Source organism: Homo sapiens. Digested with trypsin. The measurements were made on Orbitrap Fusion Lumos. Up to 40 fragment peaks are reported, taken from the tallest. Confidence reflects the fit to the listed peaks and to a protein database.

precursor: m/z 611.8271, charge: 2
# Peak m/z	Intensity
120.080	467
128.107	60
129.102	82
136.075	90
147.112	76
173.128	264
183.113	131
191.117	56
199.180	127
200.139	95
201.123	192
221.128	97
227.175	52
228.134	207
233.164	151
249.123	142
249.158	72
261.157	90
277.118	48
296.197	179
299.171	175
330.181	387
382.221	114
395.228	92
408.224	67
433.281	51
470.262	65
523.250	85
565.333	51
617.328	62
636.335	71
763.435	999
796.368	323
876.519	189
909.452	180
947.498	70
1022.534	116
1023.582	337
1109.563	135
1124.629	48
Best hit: LSLLC(+57.02)IDFNK - 99%
Modified residues: carbamidomethylation on C5
Molecular formula: C55H91N13O16S
Error: -2.5 ppm
Backbone bonds with an ion: 9 of 9
Protein match: Thimet oligopeptidase (THOP1, P52888)
Protein positions: 171-180
Species: Homo sapiens
Neutral mass: 1221.640 Da
Residues whose order the peaks leave open: none
Ions assigned: immonium F (120.080), y1-H2O (129.102), y1 (147.112), a2 (173.128), b2-H2O (183.113), b2 (201.123), y2 (261.157), b3-H2O (296.197), y3 (408.224), y4 (523.250), y5 (636.335), y6 (796.368), y7 (909.452), y8 (1022.534), y9 (1109.563)
Probable second peptide in the scan: VTFLPTGITFK, charge 2, m/z 612.35; its peaks: y3 (395.228), y5 (565.333), y7 (763.435), y8 (876.519), y9 (1023.582), y10 (1124.629)